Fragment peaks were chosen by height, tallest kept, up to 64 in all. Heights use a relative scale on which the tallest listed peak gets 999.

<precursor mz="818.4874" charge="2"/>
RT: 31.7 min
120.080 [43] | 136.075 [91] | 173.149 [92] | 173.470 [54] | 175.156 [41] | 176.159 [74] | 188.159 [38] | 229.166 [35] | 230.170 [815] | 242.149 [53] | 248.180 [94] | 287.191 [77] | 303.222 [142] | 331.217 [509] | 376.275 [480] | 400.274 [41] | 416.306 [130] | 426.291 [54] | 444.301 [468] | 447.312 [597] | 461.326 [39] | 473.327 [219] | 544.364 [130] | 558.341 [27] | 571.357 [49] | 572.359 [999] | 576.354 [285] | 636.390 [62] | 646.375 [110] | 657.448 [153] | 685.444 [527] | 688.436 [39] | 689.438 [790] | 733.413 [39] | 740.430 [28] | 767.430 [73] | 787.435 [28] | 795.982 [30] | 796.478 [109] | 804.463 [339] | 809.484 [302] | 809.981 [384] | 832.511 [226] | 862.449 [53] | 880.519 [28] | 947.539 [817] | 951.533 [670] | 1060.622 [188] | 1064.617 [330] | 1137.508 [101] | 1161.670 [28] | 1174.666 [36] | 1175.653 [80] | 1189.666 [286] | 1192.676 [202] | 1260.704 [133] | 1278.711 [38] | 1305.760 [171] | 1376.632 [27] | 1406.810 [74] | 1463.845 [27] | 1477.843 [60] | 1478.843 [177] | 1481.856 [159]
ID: [TMT6plex]-TLQIFDLEAK[TMT6plex]
Chance of being right: 99%
PTMs: a TMT 6/10/11-plex tag on the N-terminus and a TMT 6/10/11-plex tag on K10; Calculated mass: 1634.9649 Da; Precursor error: -2.8 ppm; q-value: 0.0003; Source protein: Clathrin heavy chain (CTHT_0072960, G0SHQ1); Order taken from the database: none
Identified fragments:
imm. F	120.080
tag ion	230.170
int(LQ)	242.149
a1	303.222
b1	331.217
y1	376.275
a2	416.306
b2-H2O	426.291
b2	444.301
y2	447.312
a3	544.364
y3-H2O	558.341
b3	572.359
y3	576.354
a4	657.448
b4	685.444
y4	689.438
y5-NH3	787.435
y5	804.463
prec-H2O++	809.484
prec-NH3++	809.981
b5	832.511
b6	947.539
y6	951.533
b7	1060.622
y7	1064.617
a8	1161.670
y8-H2O	1174.666
y8-NH3	1175.653
b8	1189.666
y8	1192.676
b9	1260.704
y9	1305.760

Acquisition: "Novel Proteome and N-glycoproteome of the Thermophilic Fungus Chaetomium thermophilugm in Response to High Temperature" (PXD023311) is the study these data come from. The analysed material came from Thermochaetoides thermophila. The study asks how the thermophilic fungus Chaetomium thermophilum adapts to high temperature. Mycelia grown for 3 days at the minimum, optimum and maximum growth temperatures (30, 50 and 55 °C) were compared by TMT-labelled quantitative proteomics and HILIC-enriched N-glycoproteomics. Enzyme used for proteolysis: trypsin. Run on Q Exactive Plus, fragmented with HCD.